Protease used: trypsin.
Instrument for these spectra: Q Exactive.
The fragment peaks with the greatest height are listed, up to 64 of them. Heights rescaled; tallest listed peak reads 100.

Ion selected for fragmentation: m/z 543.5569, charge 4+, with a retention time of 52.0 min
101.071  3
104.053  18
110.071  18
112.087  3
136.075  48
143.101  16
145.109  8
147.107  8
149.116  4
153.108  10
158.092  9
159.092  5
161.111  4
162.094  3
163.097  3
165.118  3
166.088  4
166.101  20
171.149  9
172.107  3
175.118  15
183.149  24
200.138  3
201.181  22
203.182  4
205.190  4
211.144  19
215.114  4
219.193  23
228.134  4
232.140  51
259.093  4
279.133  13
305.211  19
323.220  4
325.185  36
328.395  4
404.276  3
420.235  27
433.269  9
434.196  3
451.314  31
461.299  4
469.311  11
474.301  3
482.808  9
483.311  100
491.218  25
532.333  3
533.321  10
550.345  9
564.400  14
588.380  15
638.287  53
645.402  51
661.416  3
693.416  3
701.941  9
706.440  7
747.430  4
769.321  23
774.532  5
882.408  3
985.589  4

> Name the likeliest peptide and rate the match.
(itraq8)-DLK(itraq8)PLNIMFGSDGR
Match confidence: 0.99

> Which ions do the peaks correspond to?
104.053 = immonium M, 112.087 = immonium R-NH3, 158.092 = y1-NH3, 175.118 = y1, 183.149 = PL-CO internal, 200.138 = LN-CO internal, 211.144 = PL internal, 215.114 = y2-NH3, 228.134 = LN internal, 232.140 = y2, 305.211 = cleaved tag, 325.185 = PLN internal, 420.235 = b1, 434.196 = y4, 474.301 = b3-H2O 2+, 483.311 = b3 2+, 491.218 = y5, 533.321 = b2, 588.380 = b5 2+, 638.287 = y6, 645.402 = b6 2+, 701.941 = b7 2+, 769.321 = y7, 882.408 = y8

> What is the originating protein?
non-specific serine/threonine protein kinase (PKR, K4MMY6), residues 542 to 555.

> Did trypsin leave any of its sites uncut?
No missed sites.